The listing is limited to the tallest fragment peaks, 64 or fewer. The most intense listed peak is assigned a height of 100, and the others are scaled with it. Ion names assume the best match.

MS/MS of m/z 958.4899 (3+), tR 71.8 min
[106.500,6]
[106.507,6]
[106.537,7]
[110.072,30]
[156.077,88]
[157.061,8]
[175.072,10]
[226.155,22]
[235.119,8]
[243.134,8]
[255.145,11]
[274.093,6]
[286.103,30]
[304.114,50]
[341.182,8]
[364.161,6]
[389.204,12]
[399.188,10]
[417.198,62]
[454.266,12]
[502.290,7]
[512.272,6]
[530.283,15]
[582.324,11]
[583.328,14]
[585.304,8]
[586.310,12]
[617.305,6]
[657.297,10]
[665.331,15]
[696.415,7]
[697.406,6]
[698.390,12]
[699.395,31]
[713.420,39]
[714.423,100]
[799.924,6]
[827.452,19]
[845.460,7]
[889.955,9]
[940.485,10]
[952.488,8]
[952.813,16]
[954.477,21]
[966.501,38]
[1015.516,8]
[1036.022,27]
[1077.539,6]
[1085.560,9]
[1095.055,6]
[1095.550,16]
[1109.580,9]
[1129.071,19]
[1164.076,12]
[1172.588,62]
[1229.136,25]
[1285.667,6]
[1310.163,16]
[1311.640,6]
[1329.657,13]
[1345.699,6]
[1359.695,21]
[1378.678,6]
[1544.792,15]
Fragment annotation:
mz,ion
156.077,y1 +H
255.145,y2 +V
657.297,y6
966.501,y9 +PVI
1095.550,y10 +E
1329.657,y12 +PH
665.331,y12^2
799.924,y14^2 +RI
1036.022,y18^2
1085.560,y19^2 +V
1129.071,y20^2 +S
1172.588,y21^2 +S
1229.136,y22^2 +I
1285.667,y23^2 +L
175.072,b2 +SS
304.114,b3 +E
417.198,b4 +L
530.283,b5 +I
1544.792,b14
889.955,b16^2 +PH
954.477,b17^2 +E
1310.163,b24^2
1359.695,b25^2 +V
1077.539,y10-H2O
1311.640,y12-H2O
1164.076,y21-NH3^2
157.061,b2-H2O
286.103,b3-H2O
399.188,b4-H2O
512.272,b5-H2O
389.204,a4
502.290,a5
952.488,precursor-H2O^3
952.813,precursor-NH3^3
235.119,PH internal
243.134,EL internal
364.161,PHE internal
110.072,immonium H
What it could be: {"SSELISSVSQQERIPHEPVINSSNVH": "90%"}
Modified residues: none
Chemical formula: C121H197N37O44
Calculated monoisotopic mass: 2872.4315 Da
Mass error: +5.7 ppm
Explained intensity: 66%
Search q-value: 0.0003

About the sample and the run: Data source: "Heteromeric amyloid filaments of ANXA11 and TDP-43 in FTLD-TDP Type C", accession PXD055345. Organism(s): Homo sapiens. Recorded for this sample: material: prefrontal cortex, sarkosyl-insoluble filament extract; clinical group: FTLD-TDP type C; extract: sarkosyl-insoluble, chymotrypsin digest; fraction: 3. Digest: chymotrypsin. Fragment spectra were generated by HCD and measured on Q Exactive Plus.